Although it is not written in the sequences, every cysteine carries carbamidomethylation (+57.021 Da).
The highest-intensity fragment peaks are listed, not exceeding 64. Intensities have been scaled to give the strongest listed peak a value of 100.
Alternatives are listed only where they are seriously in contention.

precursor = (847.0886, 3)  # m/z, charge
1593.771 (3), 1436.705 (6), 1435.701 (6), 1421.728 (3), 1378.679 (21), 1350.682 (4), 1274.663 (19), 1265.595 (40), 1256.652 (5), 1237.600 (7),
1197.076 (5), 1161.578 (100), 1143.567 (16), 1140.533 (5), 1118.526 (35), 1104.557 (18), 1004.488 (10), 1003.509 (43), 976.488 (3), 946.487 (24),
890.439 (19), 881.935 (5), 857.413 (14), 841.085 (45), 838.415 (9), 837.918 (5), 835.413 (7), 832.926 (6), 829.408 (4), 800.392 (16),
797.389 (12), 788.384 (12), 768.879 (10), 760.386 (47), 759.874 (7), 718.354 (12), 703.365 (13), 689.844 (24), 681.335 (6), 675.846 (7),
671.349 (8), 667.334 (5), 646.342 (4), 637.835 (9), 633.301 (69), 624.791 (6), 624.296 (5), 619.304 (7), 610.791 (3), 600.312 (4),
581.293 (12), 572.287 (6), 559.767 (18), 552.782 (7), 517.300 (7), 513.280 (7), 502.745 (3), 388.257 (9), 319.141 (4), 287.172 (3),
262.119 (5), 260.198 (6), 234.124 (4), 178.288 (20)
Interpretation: NRELSAEGFNFIGTGVSGGEEGALK (prob. 0.99)
Chemical formula: C109H171N31O39 | Monoisotopic mass: 2538.2350 Da | Error: +3.5 ppm | Backbone bonds with an ion: 19 of 24 | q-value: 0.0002 | Neutral mass: 2538.244 Da
Assigned peaks:
  1161.578 y13
  633.301 b11²⁺
  760.386 y8
  841.085 parent-H2O³⁺
  1003.509 y11
  1265.595 b11
  1118.526 b10
  689.844 b12²⁺
  946.487 y10
  1378.679 b12
  890.439 b17²⁺
  1274.663 y14
  1104.557 y12
  559.767 b10²⁺
  1143.567 y13-H2O
  800.392 b7
  857.413 b8
  703.365 y7
  788.384 b15-H2O²⁺
  797.389 b15²⁺
  581.293 y13²⁺
  718.354 b13²⁺
  1004.488 b9
  768.879 b14²⁺
  388.257 y4
  838.415 b16-NH3²⁺
  637.835 y14²⁺
  671.349 b6
  513.280 b4
  517.300 y5
  759.874 b14-H2O²⁺
  1237.600 a11
  552.782 y12²⁺
  572.287 y13-H2O²⁺
  1436.705 b13 13C
  832.926 y17-H2O²⁺
  260.198 y2
  1435.701 b13
  681.335 b12-NH3²⁺
  624.791 b11-NH3²⁺
  837.918 b16-H2O²⁺
  1140.533 b23²⁺
  624.296 b11-H2O²⁺
  1197.076 b24²⁺
  262.119 internal-FN
  1256.652 y14-H2O
  600.312 b5
  319.141 internal-GFN
  829.408 y9-H2O
  1350.682 a12
  646.342 y6
  234.124 internal-FN-CO
  502.745 b9²⁺
  1421.728 y15
  1593.771 b15
  976.488 a9

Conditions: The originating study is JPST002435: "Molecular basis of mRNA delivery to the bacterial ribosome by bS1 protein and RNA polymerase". The biological source of the sample is Escherichia coli. Sample details: fraction: peptide SEC fraction 8. Proteins were cut into peptides with trypsin. The peptide ions were fragmented by HCD; the mass spectrometer was Orbitrap Fusion Lumos.